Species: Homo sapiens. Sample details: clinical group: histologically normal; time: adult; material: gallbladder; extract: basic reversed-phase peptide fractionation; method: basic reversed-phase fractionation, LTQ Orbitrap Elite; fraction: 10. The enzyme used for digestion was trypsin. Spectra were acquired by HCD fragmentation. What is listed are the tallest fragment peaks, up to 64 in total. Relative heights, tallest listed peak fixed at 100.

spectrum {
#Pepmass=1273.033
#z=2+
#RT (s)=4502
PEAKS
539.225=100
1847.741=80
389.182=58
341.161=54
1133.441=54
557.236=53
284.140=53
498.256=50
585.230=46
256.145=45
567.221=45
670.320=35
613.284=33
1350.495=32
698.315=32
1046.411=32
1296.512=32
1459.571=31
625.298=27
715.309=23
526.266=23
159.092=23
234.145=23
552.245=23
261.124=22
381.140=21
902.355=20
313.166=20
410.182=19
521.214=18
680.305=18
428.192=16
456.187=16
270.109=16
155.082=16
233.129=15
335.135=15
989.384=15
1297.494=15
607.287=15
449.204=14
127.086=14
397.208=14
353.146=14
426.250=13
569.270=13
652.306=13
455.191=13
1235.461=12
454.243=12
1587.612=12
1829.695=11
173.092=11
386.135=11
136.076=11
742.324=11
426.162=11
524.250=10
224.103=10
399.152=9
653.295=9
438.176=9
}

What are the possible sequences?
- EDGPWIPYQYYSGSC(cam)EN(deam)TYSK, very strong, 99%

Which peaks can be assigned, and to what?
y15: 1847.741
internal PYQ: 389.182
internal GPW: 341.161
y10: 1133.441
a5: 557.236
y4: 498.256
b5: 585.230
y10(2+): 567.221
a6: 670.320
y5: 613.284
b6: 698.315
y9: 1046.411
y11: 1296.512
y12: 1459.571
internal PYQYY: 715.309
immonium W: 159.092
y2: 234.145
internal PYQY: 552.245
b4-18: 381.140
y7: 902.355
b6-18: 680.305
internal DGPW: 456.187
internal DGP: 270.109
y8: 989.384
y3: 397.208
internal YQY: 455.191
internal GPWI: 454.243
y13: 1587.612
immonium Y: 136.076
y6: 742.324
b4: 399.152

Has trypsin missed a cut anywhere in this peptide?
Count: 0.